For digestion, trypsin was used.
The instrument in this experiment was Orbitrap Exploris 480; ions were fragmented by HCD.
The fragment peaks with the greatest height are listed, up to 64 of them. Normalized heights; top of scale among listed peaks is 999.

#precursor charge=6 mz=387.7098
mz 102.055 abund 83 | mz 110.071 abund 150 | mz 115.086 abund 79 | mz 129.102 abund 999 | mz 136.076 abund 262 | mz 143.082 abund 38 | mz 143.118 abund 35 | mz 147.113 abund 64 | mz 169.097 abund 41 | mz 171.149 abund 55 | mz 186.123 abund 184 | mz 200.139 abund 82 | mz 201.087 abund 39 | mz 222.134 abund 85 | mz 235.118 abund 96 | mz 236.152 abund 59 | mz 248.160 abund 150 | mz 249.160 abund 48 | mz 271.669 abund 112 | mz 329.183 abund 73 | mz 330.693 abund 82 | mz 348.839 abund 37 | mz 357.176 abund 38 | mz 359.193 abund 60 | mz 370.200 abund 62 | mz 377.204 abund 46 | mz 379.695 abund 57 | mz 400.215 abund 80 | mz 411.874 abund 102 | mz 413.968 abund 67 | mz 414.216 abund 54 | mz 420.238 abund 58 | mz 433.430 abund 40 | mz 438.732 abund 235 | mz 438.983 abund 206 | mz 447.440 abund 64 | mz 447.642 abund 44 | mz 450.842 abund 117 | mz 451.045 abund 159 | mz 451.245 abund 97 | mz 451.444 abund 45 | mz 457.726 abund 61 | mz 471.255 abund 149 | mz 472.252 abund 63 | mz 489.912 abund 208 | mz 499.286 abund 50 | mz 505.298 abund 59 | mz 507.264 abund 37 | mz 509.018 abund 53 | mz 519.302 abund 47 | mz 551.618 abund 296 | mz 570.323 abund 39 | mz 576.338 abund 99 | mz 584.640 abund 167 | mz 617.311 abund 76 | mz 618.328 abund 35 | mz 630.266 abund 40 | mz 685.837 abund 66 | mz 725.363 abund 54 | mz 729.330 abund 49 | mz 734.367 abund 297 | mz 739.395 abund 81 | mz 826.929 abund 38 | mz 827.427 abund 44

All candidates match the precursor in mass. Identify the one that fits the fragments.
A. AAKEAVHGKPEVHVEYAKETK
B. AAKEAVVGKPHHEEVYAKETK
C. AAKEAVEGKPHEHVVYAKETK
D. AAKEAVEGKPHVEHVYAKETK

Best fit: B

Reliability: 99%
Annotation: Imm-E at 102.055, Imm-H at 110.071, a2 at 115.086, y1-H2O at 129.102, Imm-Y at 136.076, b2 at 143.082, y1 at 147.113, int. GK at 186.123, int. AK at 200.139, int. EA at 201.087, int. PH at 235.118, y2 at 248.160, int. AKE at 329.183, y3-H2O at 359.193, y6++ at 370.200, y3 at 377.204, b4 at 400.215, y10+++ at 411.874, int. GKPH at 420.238, b5 at 471.255, y12+++ at 489.912, y4 at 505.298, y14+++ at 551.618, b6 at 570.323, y5 at 576.338, y15+++ at 584.640, y10++ at 617.311, int. PHHEE at 630.266, y11++ at 685.837, y12-H2O++ at 725.363, int. PHHEEV at 729.330, y12++ at 734.367, y6 at 739.395, y14++ at 826.929, y14++ M+1 at 827.427